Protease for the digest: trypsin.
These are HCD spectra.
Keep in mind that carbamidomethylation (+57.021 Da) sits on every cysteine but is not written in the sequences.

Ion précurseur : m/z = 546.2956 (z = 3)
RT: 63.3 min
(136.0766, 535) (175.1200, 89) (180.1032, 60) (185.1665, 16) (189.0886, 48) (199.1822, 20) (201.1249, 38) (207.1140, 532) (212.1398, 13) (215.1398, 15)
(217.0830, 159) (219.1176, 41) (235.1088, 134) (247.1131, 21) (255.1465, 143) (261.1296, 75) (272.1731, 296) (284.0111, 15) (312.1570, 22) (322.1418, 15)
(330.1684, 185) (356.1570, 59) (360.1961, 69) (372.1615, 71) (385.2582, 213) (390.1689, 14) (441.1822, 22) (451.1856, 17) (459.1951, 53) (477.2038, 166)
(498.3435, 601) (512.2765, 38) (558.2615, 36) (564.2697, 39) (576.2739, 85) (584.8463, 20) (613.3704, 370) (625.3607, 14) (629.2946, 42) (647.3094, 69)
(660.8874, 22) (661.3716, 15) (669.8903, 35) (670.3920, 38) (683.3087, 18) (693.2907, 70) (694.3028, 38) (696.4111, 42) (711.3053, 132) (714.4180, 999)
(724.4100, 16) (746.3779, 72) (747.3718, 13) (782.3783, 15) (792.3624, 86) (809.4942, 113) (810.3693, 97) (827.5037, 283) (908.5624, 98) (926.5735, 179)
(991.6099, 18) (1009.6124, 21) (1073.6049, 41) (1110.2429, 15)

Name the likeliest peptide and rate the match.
{"AYSELM[Oxidation]VLTDLLPR": "99%"}

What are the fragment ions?
- immonium Y, 136.0766
- y1, 175.1200
- SE-CO internal, 189.0886
- a2, 207.1140
- LT internal, 215.1398
- SE internal, 217.0830
- M[Oxidation]V-CO internal, 219.1176
- b2, 235.1088
- M[Oxidation]V internal, 247.1131
- y2-NH3, 255.1465
- LM[Oxidation] internal, 261.1296
- y2, 272.1731
- SEL-H2O internal, 312.1570
- b3, 322.1418
- SEL internal, 330.1684
- LM[Oxidation]V internal, 360.1961
- ELM[Oxidation]-H2O internal, 372.1615
- y3, 385.2582
- ELM[Oxidation] internal, 390.1689
- b4, 451.1856
- SELM[Oxidation] internal, 477.2038
- y4, 498.3435
- b5, 564.2697
- y10-H2O 2+, 584.8463
- y5, 613.3704
- b6-CH4SO, 647.3094
- a6, 683.3087
- b6-H2O, 693.2907
- y6-H2O, 696.4111
- b6, 711.3053
- y6, 714.4180
- b7-CH4SO, 746.3779
- a7, 782.3783
- b7-H2O, 792.3624
- y7-H2O, 809.4942
- b7, 810.3693
- y7, 827.5037
- y8-H2O, 908.5624
- y8, 926.5735
- y9-CH4SO, 1009.6124
- y9, 1073.6049

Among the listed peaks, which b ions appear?
b2, b3, b4, b5, b6 and b7.

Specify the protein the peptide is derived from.
Mediator of RNA polymerase II transcription subunit 14 (MED14, O60244), residues 62 to 75.